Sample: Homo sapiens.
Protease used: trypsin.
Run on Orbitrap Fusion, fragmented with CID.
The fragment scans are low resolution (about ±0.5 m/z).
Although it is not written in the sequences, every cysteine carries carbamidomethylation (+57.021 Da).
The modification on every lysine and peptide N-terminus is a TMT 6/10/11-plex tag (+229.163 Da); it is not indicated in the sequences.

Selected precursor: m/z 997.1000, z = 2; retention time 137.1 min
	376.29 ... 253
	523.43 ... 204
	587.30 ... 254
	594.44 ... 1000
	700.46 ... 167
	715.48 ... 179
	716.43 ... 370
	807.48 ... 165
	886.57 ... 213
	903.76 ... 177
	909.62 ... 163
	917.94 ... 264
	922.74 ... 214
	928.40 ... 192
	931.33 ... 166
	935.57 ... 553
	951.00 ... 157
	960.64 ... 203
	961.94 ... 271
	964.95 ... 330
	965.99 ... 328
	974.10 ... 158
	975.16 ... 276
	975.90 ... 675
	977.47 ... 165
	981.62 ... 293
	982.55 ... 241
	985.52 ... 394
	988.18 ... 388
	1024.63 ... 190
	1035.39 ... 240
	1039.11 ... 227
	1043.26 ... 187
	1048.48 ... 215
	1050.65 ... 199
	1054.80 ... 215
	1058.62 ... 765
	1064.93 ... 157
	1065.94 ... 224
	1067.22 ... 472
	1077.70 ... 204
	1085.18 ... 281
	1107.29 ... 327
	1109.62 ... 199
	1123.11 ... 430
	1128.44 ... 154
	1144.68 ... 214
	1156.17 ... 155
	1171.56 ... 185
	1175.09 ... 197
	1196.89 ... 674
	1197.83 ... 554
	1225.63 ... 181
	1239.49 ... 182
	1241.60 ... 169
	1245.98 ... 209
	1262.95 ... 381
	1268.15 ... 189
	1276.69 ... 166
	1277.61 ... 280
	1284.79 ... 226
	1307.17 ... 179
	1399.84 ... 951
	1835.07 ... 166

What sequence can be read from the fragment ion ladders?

Precursor at m/z 997.1000 and 2+, hence neutral mass 1992.185 Da.

y ladder (C-terminus first), start = water + proton (19.018):
y1 376.29: +357.27 = K(+229.16)
y2 523.43: +147.14 = F
y3 594.44: +71.01 = A
y? 935.57: +341.13 = a gap of unknown composition
y? 1050.65: +115.08 = D
y? 1277.61: +226.96 = a mass that would fit A + R, or L/I + N, or Q + V
Between the last y ion and the whole peptide (MH+): 715.58 = a mass that would fit E + K(+229.16), after taking off the terminal +229.16

Start at 1.007 (a proton) and follow the b series from the N-terminus:
b1 587.30: +586.29 = K(+229.16) with the terminal +229.16
b2 716.43: +129.13 = E
b4 886.57: +170.14 = a mass that would fit A + V, or G + L/I
b6 1058.62: +172.05 = a mass that would fit A + T, or D + G
b7 1171.56: +112.94 = L/I
b8 1284.79: +113.23 = L/I
b9 1399.84: +115.05 = D
Remainder from the last b ion to MH+ minus water: 575.34 = a gap of unknown composition

b 886.57 plus y 1050.65 differs from the neutral mass plus two protons by 56.98 = G

Together the steps give KE{170.14}GDLLDAFK, with each open stretch written as its mass. Any L could be I.

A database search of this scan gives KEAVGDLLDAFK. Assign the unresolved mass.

AV weighs 170.106, for the gap of 170.14.
Calculated mass 1992.186 Da; observed 1992.185 Da.

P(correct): 99%
Annotation: 376.29 [y1], 523.43 [y2], 594.44 [y3], 935.57 [y6], 1050.65 [y7], 1277.61 [y10], 587.30 [b1], 716.43 [b2], 886.57 [b4], 1058.62 [b6], 1171.56 [b7], 1284.79 [b8], 1399.84 [b9], 700.46 [b9^2], 988.18 [precursor-H2O^2]